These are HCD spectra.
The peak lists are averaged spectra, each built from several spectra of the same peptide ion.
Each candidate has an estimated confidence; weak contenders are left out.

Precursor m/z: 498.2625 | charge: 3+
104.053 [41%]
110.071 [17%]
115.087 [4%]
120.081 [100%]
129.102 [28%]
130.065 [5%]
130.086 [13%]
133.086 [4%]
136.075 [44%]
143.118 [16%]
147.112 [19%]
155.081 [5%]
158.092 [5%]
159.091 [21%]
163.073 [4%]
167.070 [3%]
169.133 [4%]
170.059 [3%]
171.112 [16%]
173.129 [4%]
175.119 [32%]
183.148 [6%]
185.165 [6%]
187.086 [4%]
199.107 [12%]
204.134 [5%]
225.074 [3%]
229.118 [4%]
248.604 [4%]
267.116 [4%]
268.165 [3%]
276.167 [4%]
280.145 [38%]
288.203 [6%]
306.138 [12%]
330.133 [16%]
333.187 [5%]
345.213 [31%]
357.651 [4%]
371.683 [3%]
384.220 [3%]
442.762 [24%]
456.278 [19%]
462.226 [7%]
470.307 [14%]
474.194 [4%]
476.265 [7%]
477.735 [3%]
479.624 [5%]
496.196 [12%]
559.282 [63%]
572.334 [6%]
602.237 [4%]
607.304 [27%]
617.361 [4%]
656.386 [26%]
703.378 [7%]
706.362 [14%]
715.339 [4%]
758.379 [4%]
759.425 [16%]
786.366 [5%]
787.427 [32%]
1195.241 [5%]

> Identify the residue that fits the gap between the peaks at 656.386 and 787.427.
Gap: 131.041 | Match: methionine (M) | Residue mass: 131.040

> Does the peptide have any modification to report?
No, nothing to report.

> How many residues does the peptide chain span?
It has 12 residues.

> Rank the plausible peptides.
RISIWMFPEGTR
Conf.: very high

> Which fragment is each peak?
120.081 immonium F; 559.282 y5; 104.053 immonium M; 280.145 y5(2+); 175.119 y1; 787.427 b6; 656.386 b5; 159.091 immonium W; 759.425 a6; 470.307 b4; 462.226 y4; 333.187 y3; 158.092 y1-NH3; 276.167 y2

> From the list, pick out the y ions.
y1, y2, y3, y4 and y5.

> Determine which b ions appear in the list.
b4, b5 and b6.